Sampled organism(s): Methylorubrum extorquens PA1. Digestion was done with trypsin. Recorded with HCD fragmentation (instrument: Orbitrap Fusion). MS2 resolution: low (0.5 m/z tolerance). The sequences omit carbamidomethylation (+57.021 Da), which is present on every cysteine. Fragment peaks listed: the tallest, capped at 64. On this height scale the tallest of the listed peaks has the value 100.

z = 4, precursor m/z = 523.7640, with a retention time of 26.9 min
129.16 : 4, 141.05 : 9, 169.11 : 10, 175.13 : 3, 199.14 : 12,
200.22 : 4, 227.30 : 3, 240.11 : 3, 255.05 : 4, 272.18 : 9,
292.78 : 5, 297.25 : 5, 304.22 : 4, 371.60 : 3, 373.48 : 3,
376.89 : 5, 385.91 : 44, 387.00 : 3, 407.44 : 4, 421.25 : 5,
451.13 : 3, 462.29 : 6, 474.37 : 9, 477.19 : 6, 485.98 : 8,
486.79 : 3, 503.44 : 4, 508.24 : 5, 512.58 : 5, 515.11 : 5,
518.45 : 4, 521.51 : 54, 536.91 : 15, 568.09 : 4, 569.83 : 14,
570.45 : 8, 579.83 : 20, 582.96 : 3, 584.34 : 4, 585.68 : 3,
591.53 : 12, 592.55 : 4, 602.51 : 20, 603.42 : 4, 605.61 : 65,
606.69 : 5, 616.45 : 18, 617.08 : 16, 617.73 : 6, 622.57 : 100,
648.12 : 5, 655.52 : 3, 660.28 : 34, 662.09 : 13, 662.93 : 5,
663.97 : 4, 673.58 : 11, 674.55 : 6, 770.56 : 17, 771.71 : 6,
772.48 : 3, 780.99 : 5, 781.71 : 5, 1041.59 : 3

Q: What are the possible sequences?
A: HEGHSHGVEAPALPAQTTPR (99%)

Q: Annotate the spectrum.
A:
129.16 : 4 [unassigned], 141.05 : 9 [unassigned], 169.11 : 10 [unassigned], 175.13 : 3 [y(1)+], 199.14 : 12 [unassigned],
200.22 : 4 [unassigned], 227.30 : 3 [unassigned], 240.11 : 3 [unassigned], 255.05 : 4 [unassigned], 272.18 : 9 [y(2)+],
292.78 : 5 [unassigned], 297.25 : 5 [unassigned], 304.22 : 4 [unassigned], 371.60 : 3 [unassigned], 373.48 : 3 [y(3)+],
376.89 : 5 [unassigned], 385.91 : 44 [y(7)++], 387.00 : 3 [unassigned], 407.44 : 4 [unassigned], 421.25 : 5 [unassigned],
451.13 : 3 [unassigned], 462.29 : 6 [unassigned], 474.37 : 9 [y(4)+], 477.19 : 6 [unassigned], 485.98 : 8 [b(9)++],
486.79 : 3 [unassigned], 503.44 : 4 [unassigned], 508.24 : 5 [unassigned], 512.58 : 5 [unassigned], 515.11 : 5 [unassigned],
518.45 : 4 [unassigned], 521.51 : 54 [b(10)++], 536.91 : 15 [unassigned], 568.09 : 4 [unassigned], 569.83 : 14 [b(11)++],
570.45 : 8 [unassigned], 579.83 : 20 [unassigned], 582.96 : 3 [unassigned], 584.34 : 4 [unassigned], 585.68 : 3 [unassigned],
591.53 : 12 [unassigned], 592.55 : 4 [unassigned], 602.51 : 20 [y(5)+], 603.42 : 4 [y(5)+ M+1], 605.61 : 65 [b(12)++],
606.69 : 5 [unassigned], 616.45 : 18 [unassigned], 617.08 : 16 [unassigned], 617.73 : 6 [unassigned], 622.57 : 100 [unassigned],
648.12 : 5 [unassigned], 655.52 : 3 [y(6)-H2O+], 660.28 : 34 [unassigned], 662.09 : 13 [b(13)++], 662.93 : 5 [unassigned],
663.97 : 4 [unassigned], 673.58 : 11 [y(6)+], 674.55 : 6 [y(6)+ M+1], 770.56 : 17 [y(7)+], 771.71 : 6 [y(7)+ M+1],
772.48 : 3 [unassigned], 780.99 : 5 [unassigned], 781.71 : 5 [unassigned], 1041.59 : 3 [b(10)+]

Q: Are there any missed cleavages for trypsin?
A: Zero.

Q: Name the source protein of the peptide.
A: Efflux RND transporter periplasmic adaptor subunit (KEC54_15855, A0AAX3WBK0), residues 31 to 50.